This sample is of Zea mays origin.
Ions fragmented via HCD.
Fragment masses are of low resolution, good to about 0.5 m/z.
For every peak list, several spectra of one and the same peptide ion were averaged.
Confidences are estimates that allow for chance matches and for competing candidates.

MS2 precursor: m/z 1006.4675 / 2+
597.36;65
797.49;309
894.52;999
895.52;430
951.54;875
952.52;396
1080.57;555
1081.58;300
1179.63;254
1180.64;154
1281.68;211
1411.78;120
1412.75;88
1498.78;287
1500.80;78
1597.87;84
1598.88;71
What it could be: {"GEEVVSMTVEGPPPPDESR": 0.90}
Mods: none | Monoisotopic mass: 2010.9204 Da | Share of listed intensity explained: 93% | Order not shown by the fragments: G1-V4, M7-T8, P13-R19
Fragment annotation:
797.49	y7
894.52	y8 +P
951.54	y9 +G
1080.57	y10 +E
1179.63	y11 +V
1411.78	y13 +MT
1498.78	y14 +S
1597.87	y15 +V
895.52	y8 M+1
952.52	y9 M+1
1081.58	y10 M+1
1180.64	y11 M+1
1412.75	y13 M+1
1598.88	y15 M+1